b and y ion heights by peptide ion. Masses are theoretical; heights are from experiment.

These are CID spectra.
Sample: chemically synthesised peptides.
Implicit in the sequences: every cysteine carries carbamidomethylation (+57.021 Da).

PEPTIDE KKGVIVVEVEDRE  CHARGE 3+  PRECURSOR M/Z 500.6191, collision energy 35
(148.060,6%) y1,
(152.584,1%) y2^2,
(207.147,1%) b4^2,
(210.098,1%) y3^2,
(257.197,1%) b2,
(263.689,1%) b5^2,
(274.619,4%) y4^2,
(304.162,7%) y2,
(313.223,15%) b6^2,
(314.219,2%) b3,
(324.153,27%) y5^2,
(362.758,52%) b7^2,
(388.675,7%) y6^2,
(413.287,13%) b4,
(419.188,44%) y3,
(427.279,87%) b8^2,
(438.209,41%) y7^2,
(476.813,55%) b9^2,
(487.743,4%) y8^2,
(526.371,16%) b5,
(541.334,36%) b10^2,
(544.285,2%) y9^2,
(548.231,100%) y4,
(598.848,7%) b11^2,
(622.330,1%) y11^2,
(625.440,58%) b6,
(647.299,84%) y5,
(676.898,55%) b12^2,
(686.378,8%) y12^2,
(724.508,26%) b7,
(776.342,57%) y6,
(853.551,20%) b8,
(875.411,12%) y7,
(952.619,1%) b9,
(974.479,1%) y8

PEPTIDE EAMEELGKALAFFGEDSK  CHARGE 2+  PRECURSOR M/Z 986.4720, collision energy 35
(332.127,4%) b3,
(349.172,6%) y3,
(461.170,5%) b4,
(478.214,2%) y4,
(480.229,1%) b9^2,
(507.251,1%) y9^2,
(535.236,27%) y5,
(572.289,10%) b11^2,
(590.213,9%) b5,
(635.327,2%) y12^2,
(682.304,51%) y6,
(691.869,4%) y13^2,
(703.297,12%) b6,
(719.358,2%) b13^2,
(756.391,9%) y14^2,
(760.318,9%) b7,
(812.390,7%) b15^2,
(820.912,15%) y15^2,
(829.373,75%) y7,
(886.432,27%) y16^2,
(888.413,15%) b8,
(900.410,89%) y8,
(913.419,9%) b17^2,
(921.951,23%) y17^2,
(959.450,38%) b9,
(1013.494,50%) y9,
(1072.534,33%) b10,
(1084.531,100%) y10,
(1143.571,28%) b11,
(1212.626,29%) y11,
(1269.647,97%) y12,
(1290.640,28%) b12,
(1382.731,38%) y13,
(1437.708,17%) b13,
(1494.730,4%) b14,
(1511.774,15%) y14,
(1623.772,9%) b15,
(1640.817,4%) y15,
(1738.799,51%) b16,
(1771.857,1%) y16,
(1825.831,6%) b17,
(1842.894,1%) y17

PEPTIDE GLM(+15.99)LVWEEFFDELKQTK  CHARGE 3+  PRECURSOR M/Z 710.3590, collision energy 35
(248.160,1%) y2,
(309.203,1%) y5^2,
(318.148,8%) b3,
(373.724,1%) y6^2,
(376.219,1%) y3,
(431.232,7%) b4,
(431.237,7%) y7^2,
(504.314,2%) y4,
(504.772,2%) y8^2,
(530.301,19%) b5,
(578.306,1%) y9^2,
(617.398,1%) y5,
(642.827,3%) y10^2,
(716.380,1%) b6,
(746.441,1%) y6,
(800.388,100%) y12^2,
(845.423,1%) b7,
(849.922,43%) y13^2,
(861.468,1%) y7,
(877.429,1%) b14^2,
(906.464,65%) y14^2,
(979.982,72%) y15^2,
(991.982,1%) b16^2,
(1008.536,1%) y8,
(1036.524,1%) y16^2,
(1121.534,1%) b9,
(1155.604,1%) y9,
(1268.602,1%) b10,
(1284.647,1%) y10,
(1413.690,1%) y11,
(1512.672,1%) b12,
(1625.756,1%) b13

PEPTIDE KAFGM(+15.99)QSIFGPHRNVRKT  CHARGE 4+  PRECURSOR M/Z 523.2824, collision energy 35
(168.448,1%) y4^3,
(200.139,1%) b2,
(202.618,1%) b4^2,
(202.634,1%) y3^2,
(206.462,1%) y5^3,
(248.160,1%) y2,
(252.169,1%) y4^2,
(258.496,1%) y6^3,
(276.136,2%) b5^2,
(304.182,1%) y7^3,
(309.190,1%) y5^2,
(336.533,1%) y8^3,
(340.165,3%) b6^2,
(347.208,2%) b3,
(355.541,2%) y9^3,
(383.681,17%) b7^2,
(387.241,1%) y6^2,
(404.563,19%) y10^3,
(439.885,1%) b12^3,
(440.223,4%) b8^2,
(442.258,5%) y11^3,
(455.770,2%) y7^2,
(471.269,4%) y12^3,
(491.919,5%) b13^3,
(503.330,18%) y4,
(504.297,17%) y8^2,
(532.807,18%) y9^2,
(542.268,1%) b10^2,
(551.265,4%) b5,
(562.956,1%) b15^3,
(562.967,1%) y14^3,
(581.974,3%) y15^3,
(606.341,100%) y10^2,
(617.373,6%) y5,
(630.997,10%) y16^3,
(654.676,14%) y17^3,
(657.688,2%) b17^3,
(659.324,2%) b12^2,
(662.883,23%) y11^2,
(679.323,4%) b6,
(706.399,19%) y12^2,
(737.375,1%) b13^2,
(766.355,10%) b7,
(770.429,4%) y13^2,
(773.474,1%) y6,
(794.396,1%) b14^2,
(872.457,1%) y15^2,
(879.439,5%) b8,
(910.533,1%) y7,
(1026.508,1%) b9,
(1064.607,1%) y9,
(1083.529,1%) b10

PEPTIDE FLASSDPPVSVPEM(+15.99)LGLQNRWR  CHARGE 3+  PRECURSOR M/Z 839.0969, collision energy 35
(259.153,1%) y3^2,
(261.160,3%) b2,
(316.175,1%) y4^2,
(332.197,2%) b3,
(361.198,2%) y2,
(380.204,1%) y5^2,
(419.229,2%) b4,
(465.257,1%) y7^2,
(506.261,2%) b5,
(595.317,1%) y9^2,
(621.288,13%) b6,
(631.342,1%) y4,
(708.364,7%) y11^2,
(718.341,1%) b7,
(757.898,2%) y12^2,
(759.401,1%) y5,
(801.414,6%) y13^2,
(815.393,3%) b8,
(850.949,1%) y14^2,
(872.485,1%) y6,
(899.475,4%) y15^2,
(914.462,1%) b9,
(929.506,1%) y7,
(948.001,100%) y16^2,
(1001.494,1%) b10,
(1005.515,19%) y17^2,
(1042.590,1%) y8,
(1049.031,17%) y18^2,
(1092.547,20%) y19^2,
(1100.562,1%) b11,
(1128.066,32%) y20^2,
(1189.626,1%) y9,
(1197.615,1%) b12,
(1318.668,1%) y10,
(1326.658,1%) b13,
(1415.721,1%) y11,
(1514.790,1%) y12

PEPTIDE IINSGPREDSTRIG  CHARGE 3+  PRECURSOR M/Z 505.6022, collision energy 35
(173.116,1%) y3^2,
(189.123,1%) y2,
(227.175,10%) b2,
(267.156,1%) y5^2,
(341.218,2%) b3,
(345.224,1%) y3,
(369.716,1%) b7^2,
(389.190,1%) y7^2,
(428.250,1%) b4,
(434.238,1%) b8^2,
(446.272,1%) y4,
(485.272,1%) b5,
(491.751,1%) b9^2,
(515.767,4%) y9^2,
(533.304,1%) y5,
(535.267,1%) b10^2,
(544.278,10%) y10^2,
(582.325,1%) b6,
(585.791,1%) b11^2,
(587.794,9%) y11^2,
(644.816,100%) y12^2,
(648.331,1%) y6,
(663.842,1%) b12^2,
(701.358,9%) y13^2,
(720.384,1%) b13^2,
(738.426,1%) b7,
(777.374,1%) y7,
(867.468,1%) b8,
(982.495,1%) b9

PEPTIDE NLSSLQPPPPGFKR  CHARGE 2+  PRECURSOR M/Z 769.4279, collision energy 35
(228.134,2%) b2,
(303.214,1%) y2,
(315.166,2%) b3,
(399.735,1%) y7^2,
(402.198,1%) b4,
(448.261,2%) y8^2,
(450.282,1%) y3,
(507.304,1%) y4,
(512.290,1%) y9^2,
(515.282,4%) b5,
(568.832,1%) y10^2,
(604.357,2%) y5,
(612.348,2%) y11^2,
(643.341,9%) b6,
(655.864,4%) y12^2,
(682.372,1%) b13^2,
(701.409,3%) y6,
(712.406,1%) y13^2,
(740.394,2%) b7,
(798.462,8%) y7,
(837.446,1%) b8,
(895.515,100%) y8,
(934.499,1%) b9,
(1023.573,10%) y9,
(1031.552,1%) b10,
(1088.573,1%) b11,
(1136.657,1%) y10,
(1223.690,1%) y11,
(1235.642,1%) b12,
(1310.722,1%) y12,
(1363.737,1%) b13,
(1423.806,1%) y13

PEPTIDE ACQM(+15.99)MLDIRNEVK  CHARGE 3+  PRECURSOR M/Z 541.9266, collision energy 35
(188.116,1%) y3^2,
(232.075,10%) b2,
(245.137,1%) y4^2,
(246.181,5%) y2,
(323.188,1%) y5^2,
(360.134,3%) b3,
(375.224,1%) y3,
(379.730,19%) y6^2,
(437.243,3%) y7^2,
(489.267,3%) y4,
(493.785,4%) y8^2,
(507.169,4%) b4,
(559.305,1%) y9^2,
(568.256,1%) b9^2,
(625.278,1%) b10^2,
(632.823,26%) y10^2,
(638.209,1%) b5,
(645.368,1%) y5,
(689.799,9%) b11^2,
(696.852,100%) y11^2,
(739.333,2%) b12^2,
(751.294,1%) b6,
(758.452,1%) y6,
(776.868,3%) y12^2,
(866.320,5%) b7,
(873.479,1%) y7,
(979.405,1%) b8,
(986.563,1%) y8,
(1135.506,1%) b9,
(1249.549,1%) b10,
(1264.639,1%) y10

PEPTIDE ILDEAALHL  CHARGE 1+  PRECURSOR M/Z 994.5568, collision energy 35
(342.202,2%) b3,
(382.245,7%) y3,
(453.282,6%) y4,
(471.245,1%) b4,
(524.319,7%) y5,
(542.282,2%) b5,
(613.319,30%) b6,
(653.362,10%) y6,
(726.403,22%) b7,
(768.389,6%) y7,
(863.462,100%) b8,
(881.473,11%) y8